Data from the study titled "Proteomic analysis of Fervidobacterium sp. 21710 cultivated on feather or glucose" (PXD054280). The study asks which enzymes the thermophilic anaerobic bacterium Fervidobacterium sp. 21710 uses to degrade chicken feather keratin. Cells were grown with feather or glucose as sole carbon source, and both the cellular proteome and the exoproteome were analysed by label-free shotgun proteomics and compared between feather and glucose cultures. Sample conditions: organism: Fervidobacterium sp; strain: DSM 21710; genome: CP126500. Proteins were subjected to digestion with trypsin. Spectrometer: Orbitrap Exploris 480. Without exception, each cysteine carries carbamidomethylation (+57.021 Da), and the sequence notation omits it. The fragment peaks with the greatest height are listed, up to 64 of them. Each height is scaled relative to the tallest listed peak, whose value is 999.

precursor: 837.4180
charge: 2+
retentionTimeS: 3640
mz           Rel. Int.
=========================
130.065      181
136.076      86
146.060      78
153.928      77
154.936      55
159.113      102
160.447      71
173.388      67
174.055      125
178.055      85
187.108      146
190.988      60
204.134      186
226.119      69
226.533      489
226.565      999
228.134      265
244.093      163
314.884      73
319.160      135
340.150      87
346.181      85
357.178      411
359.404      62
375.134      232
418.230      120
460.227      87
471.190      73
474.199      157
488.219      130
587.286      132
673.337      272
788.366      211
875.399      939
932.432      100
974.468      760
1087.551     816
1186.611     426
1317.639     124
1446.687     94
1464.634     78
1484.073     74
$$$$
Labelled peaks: 346.181 y3 +GNR | 460.227 y4 +N | 673.337 y6 +VN | 788.366 y7 +D | 875.399 y8 +S | 974.468 y9 +V | 1087.551 y10 +L | 1186.611 y11 +V | 1446.687 y13 +EM | 228.134 b2 +IN | 357.178 b3 +E | 488.219 b4 +M | 587.286 b5 +V | 340.150 b3-NH3 | 471.190 b4-NH3 | 159.113 int(VS-CO) | 187.108 int(VS) | 244.093 int(NE) | 375.134 int(NEM) | 474.199 int(NEMV)
Matches:
1) INEMVLVSDVNNGNR (99%)
Chemical formula: C68H116N22O25S | Precursor mass error: +0.7 ppm | Precursor neutral mass: 1672.821 Da | Order not fixed by the main ion series: I1-N2, V10-N11, G13-R15